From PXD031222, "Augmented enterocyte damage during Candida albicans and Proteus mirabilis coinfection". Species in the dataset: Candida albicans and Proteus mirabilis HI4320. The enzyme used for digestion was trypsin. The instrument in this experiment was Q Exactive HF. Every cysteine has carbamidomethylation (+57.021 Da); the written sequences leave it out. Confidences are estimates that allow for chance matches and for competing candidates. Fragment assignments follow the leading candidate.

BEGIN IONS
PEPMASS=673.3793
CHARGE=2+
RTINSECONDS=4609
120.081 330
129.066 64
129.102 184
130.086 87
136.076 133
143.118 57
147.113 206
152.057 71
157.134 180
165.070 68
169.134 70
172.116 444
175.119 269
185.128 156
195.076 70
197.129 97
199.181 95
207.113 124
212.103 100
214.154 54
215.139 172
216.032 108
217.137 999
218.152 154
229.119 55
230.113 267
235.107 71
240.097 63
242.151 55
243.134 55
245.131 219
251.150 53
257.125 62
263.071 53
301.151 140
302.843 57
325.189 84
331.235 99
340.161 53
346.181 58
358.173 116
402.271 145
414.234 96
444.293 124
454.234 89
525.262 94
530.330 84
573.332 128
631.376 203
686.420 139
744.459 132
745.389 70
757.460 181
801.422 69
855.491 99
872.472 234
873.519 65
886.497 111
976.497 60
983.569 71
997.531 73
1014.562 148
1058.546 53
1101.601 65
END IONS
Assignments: {"129.10": "y1-H2O", "130.09": "y1-NH3", "147.11": "y1", "217.14": "a2", "218.15": "y2", "245.13": "b2", "301.15": "TQA internal", "331.24": "y3", "340.16": "TQQ-H2O internal", "346.18": "b3", "358.17": "TQQ internal", "402.27": "y4", "414.23": "LTQA internal", "530.33": "y5", "631.38": "y6", "744.46": "y7", "855.49": "y8-NH3", "983.57": "y9-NH3", "997.53": "b9-H2O"}
Best hit: MITQQLTQALAK, probability 50%; alternatively MITQQITQALAK, probability 50%